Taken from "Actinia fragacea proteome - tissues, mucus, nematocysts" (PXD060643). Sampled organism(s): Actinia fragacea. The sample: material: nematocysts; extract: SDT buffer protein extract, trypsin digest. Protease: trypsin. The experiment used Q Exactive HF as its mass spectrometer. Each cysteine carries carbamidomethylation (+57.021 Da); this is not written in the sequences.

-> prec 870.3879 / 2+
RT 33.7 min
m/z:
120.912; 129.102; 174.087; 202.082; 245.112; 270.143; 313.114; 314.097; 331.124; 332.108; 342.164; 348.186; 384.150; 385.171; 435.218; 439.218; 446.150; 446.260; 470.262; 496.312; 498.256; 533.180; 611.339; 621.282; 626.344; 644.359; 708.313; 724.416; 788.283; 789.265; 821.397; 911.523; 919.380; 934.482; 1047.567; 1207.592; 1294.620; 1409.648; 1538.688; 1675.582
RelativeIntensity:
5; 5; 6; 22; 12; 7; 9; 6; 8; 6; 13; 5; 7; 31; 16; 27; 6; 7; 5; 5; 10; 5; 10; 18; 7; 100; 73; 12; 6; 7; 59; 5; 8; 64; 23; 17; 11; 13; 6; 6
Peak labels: 708.313 y(8) | 934.482 y(10) | 821.397 y(9) | 1047.567 y(11) | 202.082 b(2) | 621.282 y(7) | 1207.592 y(12) | 435.218 y(5) | 1409.648 y(14) | 1294.620 y(13) | 313.114 b(3)-H2O | 331.124 b(3) | 919.380 b(8) | 789.265 b(7)-NH3 | 446.150 b(4) | 314.097 b(3)-NH3 | 332.108 SED internal | 1538.688 y(15) | 788.283 b(7)-H2O | 174.087 a(2) | 129.102 y(1)-H2O | 348.186 y(4) | 533.180 b(5)
Top hit: NSEDSCIIISGESGSGK [0.99]
Modified residues: only the fixed ones
Formula: C68H114N20O31S
Theoretical neutral mass: 1738.7680 Da
Intensity explained: 60%
Residues whose order the peaks leave open: N1-S2, G11-E12, G14-K17